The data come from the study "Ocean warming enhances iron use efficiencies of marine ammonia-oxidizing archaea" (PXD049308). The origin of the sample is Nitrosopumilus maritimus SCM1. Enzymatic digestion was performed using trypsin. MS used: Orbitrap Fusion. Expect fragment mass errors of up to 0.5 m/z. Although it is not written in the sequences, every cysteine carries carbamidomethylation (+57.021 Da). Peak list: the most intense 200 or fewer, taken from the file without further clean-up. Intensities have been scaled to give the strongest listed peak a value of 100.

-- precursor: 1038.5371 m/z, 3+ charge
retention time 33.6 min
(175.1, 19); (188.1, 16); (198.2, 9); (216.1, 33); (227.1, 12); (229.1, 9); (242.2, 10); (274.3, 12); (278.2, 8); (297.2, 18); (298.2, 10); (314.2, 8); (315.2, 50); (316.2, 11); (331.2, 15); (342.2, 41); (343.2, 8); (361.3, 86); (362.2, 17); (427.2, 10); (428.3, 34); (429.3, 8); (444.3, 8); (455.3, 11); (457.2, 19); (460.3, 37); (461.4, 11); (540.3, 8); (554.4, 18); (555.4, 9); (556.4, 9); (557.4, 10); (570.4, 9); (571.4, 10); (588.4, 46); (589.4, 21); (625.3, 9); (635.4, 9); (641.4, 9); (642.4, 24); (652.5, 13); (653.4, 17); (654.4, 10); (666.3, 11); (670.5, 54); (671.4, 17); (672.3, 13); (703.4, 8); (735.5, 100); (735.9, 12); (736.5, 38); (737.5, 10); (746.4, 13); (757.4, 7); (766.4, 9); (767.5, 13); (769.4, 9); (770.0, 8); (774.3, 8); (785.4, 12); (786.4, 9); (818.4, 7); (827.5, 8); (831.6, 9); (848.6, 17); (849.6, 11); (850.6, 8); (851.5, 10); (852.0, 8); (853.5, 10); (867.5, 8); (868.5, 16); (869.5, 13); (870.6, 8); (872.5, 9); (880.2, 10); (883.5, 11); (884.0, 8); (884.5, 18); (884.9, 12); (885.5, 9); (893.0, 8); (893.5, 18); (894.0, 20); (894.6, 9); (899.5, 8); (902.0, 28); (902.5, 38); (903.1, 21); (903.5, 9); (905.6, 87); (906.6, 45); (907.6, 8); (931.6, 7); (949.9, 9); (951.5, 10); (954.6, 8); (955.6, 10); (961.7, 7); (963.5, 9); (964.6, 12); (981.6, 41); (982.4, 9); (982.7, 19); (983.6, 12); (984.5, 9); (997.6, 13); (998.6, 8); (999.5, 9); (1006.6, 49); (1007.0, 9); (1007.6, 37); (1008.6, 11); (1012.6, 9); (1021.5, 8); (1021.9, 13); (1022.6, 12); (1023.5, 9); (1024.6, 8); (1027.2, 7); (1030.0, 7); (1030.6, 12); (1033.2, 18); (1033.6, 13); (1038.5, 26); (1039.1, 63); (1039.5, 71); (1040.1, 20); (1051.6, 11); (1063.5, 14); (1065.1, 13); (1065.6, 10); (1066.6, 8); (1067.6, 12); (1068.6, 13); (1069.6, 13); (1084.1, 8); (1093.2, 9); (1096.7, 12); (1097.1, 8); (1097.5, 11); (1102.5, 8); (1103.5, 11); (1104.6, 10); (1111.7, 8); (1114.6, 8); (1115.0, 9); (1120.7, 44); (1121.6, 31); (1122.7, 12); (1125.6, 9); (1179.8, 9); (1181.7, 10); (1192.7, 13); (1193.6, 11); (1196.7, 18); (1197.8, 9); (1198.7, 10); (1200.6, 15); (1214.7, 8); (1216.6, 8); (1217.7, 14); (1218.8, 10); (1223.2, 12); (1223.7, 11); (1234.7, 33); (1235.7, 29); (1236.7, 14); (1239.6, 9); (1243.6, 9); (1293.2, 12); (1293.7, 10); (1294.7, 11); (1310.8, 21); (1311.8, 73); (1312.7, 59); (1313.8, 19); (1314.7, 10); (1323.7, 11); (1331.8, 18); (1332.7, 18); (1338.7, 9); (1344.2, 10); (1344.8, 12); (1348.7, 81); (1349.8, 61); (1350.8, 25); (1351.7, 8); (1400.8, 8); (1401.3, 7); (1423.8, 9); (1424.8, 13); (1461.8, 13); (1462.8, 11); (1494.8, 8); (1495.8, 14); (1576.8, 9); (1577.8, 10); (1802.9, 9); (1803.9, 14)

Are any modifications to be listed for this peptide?
No, nothing to report.

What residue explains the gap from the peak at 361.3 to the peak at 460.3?
A difference of 99.0 is observed; it matches valine (V), residue mass 99.1.

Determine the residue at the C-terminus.
R (arginine).

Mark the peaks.
175.1 = y_1+ +R, 274.3 = y_2+ +V, 361.3 = y_3+ +S, 460.3 = y_4+ +V, 588.4 = y_5+ +Q, 735.5 = y_6+ +F, 848.6 = y_7+ +I, 905.6 = y_8+ +G, 1006.6 = y_9+ +T, 1120.7 = y_10+ +N, 1234.7 = y_11+ +N, 1348.7 = y_12+ +N, 1576.8 = y_14+ +DI, 853.5 = y_15++ +E, 1802.9 = y_16+ +P, 902.0 = y_16++, 216.1 = b_2+ +NT, 315.2 = b_3+ +V, 428.3 = b_4+ +I, 556.4 = b_5+ +K, 670.5 = b_6+ +N, 767.5 = b_7+ +P, 868.5 = b_8+ +T, 981.6 = b_9+ +L, 1068.6 = b_10+ +S, 1196.7 = b_11+ +Q, 1311.8 = b_12+ +D, 769.4 = b_14++ +PE, 883.5 = b_16++ +DI, 997.6 = b_18++ +NN, 570.4 = y_5-H2O+, 571.4 = y_5-NH3+, 831.6 = y_7-NH3+, 1217.7 = y_11-NH3+, 1331.8 = y_12-NH3+, 198.2 = b_2-H2O+, 297.2 = b_3-H2O+, 652.5 = b_6-H2O+, 653.4 = b_6-NH3+, 851.5 = b_8-NH3+, 964.6 = b_9-NH3+, 1051.6 = b_10-NH3+, 1293.7 = b_12-H2O+, 1294.7 = b_12-NH3+, 931.6 = b_17-H2O++, 188.1 = a_2+, 362.2 = y_3+ M+1, 429.3 = b_4+ M+1, 461.4 = y_4+ M+1, 589.4 = y_5+ M+1, 671.4 = b_6+ M+1, 849.6 = y_7+ M+1, 906.6 = y_8+ M+1, 1121.6 = y_10+ M+1, 1197.8 = b_11+ M+1, 1218.8 = y_11-NH3+ M+1, 1235.7 = y_11+ M+1, 1312.7 = b_12+ M+1, 1332.7 = y_12-NH3+ M+1, 1349.8 = y_12+ M+1, 1577.8 = y_14+ M+1

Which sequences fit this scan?
1) NTVIKNPTLSQDPEDINNNTGIFQVSVR - high